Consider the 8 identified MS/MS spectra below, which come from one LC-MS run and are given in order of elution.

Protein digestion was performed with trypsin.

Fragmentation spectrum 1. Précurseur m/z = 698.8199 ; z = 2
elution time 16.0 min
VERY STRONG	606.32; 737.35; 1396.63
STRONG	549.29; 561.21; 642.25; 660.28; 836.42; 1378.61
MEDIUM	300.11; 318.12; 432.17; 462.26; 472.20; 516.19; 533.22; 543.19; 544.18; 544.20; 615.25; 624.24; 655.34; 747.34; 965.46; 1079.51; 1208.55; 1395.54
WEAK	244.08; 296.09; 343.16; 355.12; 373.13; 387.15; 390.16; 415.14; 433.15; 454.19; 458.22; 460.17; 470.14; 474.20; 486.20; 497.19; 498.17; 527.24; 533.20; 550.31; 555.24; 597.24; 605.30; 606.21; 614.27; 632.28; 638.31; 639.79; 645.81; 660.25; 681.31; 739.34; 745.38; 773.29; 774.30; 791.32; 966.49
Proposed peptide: TSENEVMGSSSIR (confidence 99%)
Mass error: -3.4 ppm
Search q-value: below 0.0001
Assignments: 300.11: b(3)-H2O, 318.12: b(3), 343.16: NEV internal, 415.14: b(4)-NH3, 432.17: b(4), 460.17: SENE internal, 462.26: y(4), 533.22: a(5), 543.19: b(5)-H2O, 544.18: b(5)-NH3, 549.29: y(5), 561.21: b(5), 606.32: y(6), 632.28: a(6), 639.79: y(12)-NH3^2+, 660.28: b(6), 737.35: y(7), 774.30: b(7)-NH3, 791.32: b(7), 836.42: y(8), 965.46: y(9), 1079.51: y(10), 1208.55: y(11), 1396.63: p

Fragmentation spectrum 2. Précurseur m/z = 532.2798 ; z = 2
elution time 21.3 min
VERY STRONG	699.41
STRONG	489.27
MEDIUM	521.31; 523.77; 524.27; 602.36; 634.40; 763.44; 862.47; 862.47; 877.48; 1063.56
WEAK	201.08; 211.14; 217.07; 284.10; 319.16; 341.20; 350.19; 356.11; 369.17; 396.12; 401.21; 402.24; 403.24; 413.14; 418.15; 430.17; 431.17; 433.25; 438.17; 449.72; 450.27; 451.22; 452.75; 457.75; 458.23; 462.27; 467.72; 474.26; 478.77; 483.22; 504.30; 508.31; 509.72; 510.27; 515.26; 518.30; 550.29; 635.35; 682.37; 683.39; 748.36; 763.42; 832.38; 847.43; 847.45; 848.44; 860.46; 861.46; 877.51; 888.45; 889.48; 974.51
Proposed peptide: WNELAFRK (confidence 99%)
Mass error: -15.0 ppm
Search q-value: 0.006
Assignments: 284.10: b(2)-NH3, 413.14: b(3)-NH3, 430.17: b(3), 433.25: y(3)-NH3, 450.27: y(3), 521.31: y(4), 523.77: p-NH3^2+, 524.27: p-NH3^2+ isotope, 634.40: y(5), 763.44: y(6), 860.46: y(7)-NH3, 877.48: y(7), 1063.56: p

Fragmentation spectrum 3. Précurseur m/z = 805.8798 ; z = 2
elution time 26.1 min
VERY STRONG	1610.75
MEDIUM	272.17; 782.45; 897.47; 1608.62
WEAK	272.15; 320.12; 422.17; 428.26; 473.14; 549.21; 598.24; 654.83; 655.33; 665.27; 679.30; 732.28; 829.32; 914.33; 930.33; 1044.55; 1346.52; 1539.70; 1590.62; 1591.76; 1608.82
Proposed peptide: AC(cam)ATYFDPEKGPVR (confidence 90%)
Mass error: -6.7 ppm
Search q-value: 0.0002
Assignments: 428.26: y(4), 549.21: b(5)-H2O, 654.83: y(11)^2+, 655.33: y(11)^2+ isotope, 782.45: y(7), 829.32: b(7), 897.47: y(8), 1044.55: y(9), 1539.70: y(13), 1610.75: p

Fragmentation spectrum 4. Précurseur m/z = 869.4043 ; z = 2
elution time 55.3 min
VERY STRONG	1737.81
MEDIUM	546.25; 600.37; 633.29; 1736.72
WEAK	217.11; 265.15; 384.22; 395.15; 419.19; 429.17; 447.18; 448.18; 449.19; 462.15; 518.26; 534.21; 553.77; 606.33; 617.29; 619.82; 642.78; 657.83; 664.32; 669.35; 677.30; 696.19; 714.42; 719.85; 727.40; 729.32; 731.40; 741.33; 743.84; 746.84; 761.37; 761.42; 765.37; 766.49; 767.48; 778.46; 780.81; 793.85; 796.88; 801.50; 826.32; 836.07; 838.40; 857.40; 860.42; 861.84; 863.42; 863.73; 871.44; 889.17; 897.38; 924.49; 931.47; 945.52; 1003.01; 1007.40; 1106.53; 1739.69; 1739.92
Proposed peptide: (pyro)-QTSFVSC(cam)DVMPDIKK (confidence 99%)
Mass error: -9.9 ppm
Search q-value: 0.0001
Assignments: 429.17: b(4)-H2O, 447.18: b(4), 518.26: a(5), 546.25: b(5), 600.37: y(5), 633.29: b(6), 719.85: y(12)^2+, 731.40: y(6), 860.42: p-H2O^2+, 945.52: y(8), 1007.40: b(9), 1737.81: p

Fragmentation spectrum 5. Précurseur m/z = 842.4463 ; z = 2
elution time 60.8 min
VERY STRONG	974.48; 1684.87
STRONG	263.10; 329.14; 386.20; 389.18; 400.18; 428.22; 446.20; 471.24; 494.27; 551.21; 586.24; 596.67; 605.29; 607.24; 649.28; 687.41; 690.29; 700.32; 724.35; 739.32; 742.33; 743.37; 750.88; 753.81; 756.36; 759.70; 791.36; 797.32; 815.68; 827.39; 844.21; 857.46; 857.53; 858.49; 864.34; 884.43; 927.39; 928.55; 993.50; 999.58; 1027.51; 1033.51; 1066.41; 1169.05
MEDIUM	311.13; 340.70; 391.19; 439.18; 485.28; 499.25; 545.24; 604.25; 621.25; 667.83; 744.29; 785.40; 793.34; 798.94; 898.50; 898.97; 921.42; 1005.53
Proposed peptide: AQEAVDAAAGILEGQIK (confidence 90%)
Mass error: -3.5 ppm
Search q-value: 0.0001
Assignments: 311.13: b(3)-H2O, 400.18: b(4), 499.25: b(5), 687.41: y(6), 739.32: b(8)-NH3, 756.36: b(8), 827.39: b(9), 884.43: b(10), 928.55: y(9), 999.58: y(10)

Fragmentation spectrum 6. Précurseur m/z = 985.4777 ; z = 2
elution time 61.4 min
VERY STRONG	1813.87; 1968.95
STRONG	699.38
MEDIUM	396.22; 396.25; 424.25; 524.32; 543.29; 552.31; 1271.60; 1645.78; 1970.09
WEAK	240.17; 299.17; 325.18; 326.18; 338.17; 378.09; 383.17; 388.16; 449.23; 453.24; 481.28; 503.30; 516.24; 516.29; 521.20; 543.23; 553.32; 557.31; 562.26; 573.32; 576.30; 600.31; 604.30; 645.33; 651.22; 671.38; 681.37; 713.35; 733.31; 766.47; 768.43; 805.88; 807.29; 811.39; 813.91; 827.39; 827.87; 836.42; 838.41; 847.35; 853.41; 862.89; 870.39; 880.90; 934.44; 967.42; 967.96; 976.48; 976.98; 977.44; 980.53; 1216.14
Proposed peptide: GVPAVGAFPSSFSYGNDAVK (confidence 90%)
Mass error: -8.8 ppm
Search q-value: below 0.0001
Assignments: 325.18: b(4), 424.25: b(5), 481.28: b(6), 524.32: a(7), 543.29: PAVGAF internal, 552.31: b(7), 671.38: a(8), 681.37: b(8)-H2O, 699.38: b(8), 853.41: y(8), 976.48: p-H2O^2+, 976.98: p-NH3^2+, 1271.60: y(12), 1645.78: y(16), 1813.87: y(18)

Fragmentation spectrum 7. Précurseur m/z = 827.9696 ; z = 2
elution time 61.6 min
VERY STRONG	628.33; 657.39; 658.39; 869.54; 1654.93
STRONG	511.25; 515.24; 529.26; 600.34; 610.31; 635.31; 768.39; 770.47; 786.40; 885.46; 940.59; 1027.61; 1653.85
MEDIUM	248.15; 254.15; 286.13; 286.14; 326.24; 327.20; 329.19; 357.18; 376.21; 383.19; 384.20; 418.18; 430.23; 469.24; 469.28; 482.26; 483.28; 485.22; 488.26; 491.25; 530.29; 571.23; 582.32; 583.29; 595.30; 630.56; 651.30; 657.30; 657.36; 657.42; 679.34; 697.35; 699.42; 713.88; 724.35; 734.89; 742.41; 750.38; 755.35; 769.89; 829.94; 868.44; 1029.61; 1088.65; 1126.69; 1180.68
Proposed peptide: LDGATAVSAVIPAIQTK (confidence 99%)
Mass error: -3.3 ppm
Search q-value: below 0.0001
Assignments: 286.14: b(3), 357.18: b(4), 376.21: y(3), 511.25: b(6)-H2O, 529.26: b(6), 610.31: b(7)-H2O, 628.33: b(7), 657.39: y(6), 697.35: b(8)-H2O, 768.39: b(9)-H2O, 770.47: y(7), 786.40: b(9), 869.54: y(8), 885.46: b(10), 940.59: y(9), 1027.61: y(10), 1126.69: y(11), 1180.68: y(12)-NH3, 1654.93: p

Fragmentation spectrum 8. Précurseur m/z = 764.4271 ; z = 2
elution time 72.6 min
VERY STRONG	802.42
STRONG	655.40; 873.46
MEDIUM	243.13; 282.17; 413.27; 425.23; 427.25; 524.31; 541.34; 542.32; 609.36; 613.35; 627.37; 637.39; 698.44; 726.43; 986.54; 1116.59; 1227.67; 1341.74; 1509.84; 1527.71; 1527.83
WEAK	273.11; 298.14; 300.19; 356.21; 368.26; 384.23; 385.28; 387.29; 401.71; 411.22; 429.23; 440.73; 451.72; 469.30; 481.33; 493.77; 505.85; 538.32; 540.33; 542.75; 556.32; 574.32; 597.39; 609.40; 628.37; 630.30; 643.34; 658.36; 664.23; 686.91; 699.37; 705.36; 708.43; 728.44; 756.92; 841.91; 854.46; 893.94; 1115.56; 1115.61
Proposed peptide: VSIIELAPMTNLAR (confidence 99%)
Mass error: -6.1 ppm
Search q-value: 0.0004
Assignments: 282.17: b(3)-H2O, 300.19: b(3), 356.21: IIE internal, 385.28: a(4), 401.71: y(7)^2+, 411.22: ELAP internal, 413.27: b(4), 427.25: IELA internal, 469.30: IIEL internal, 493.77: y(9)^2+, 524.31: b(5)-H2O, 542.32: b(5), 556.32: y(5)-H2O, 574.32: y(5), 637.39: b(6)-H2O, 655.40: b(6), 698.44: a(7), 705.36: y(6), 708.43: b(7)-H2O, 726.43: b(7), 802.42: y(7), 873.46: y(8), 986.54: y(9), 1115.56: y(10), 1341.74: y(12)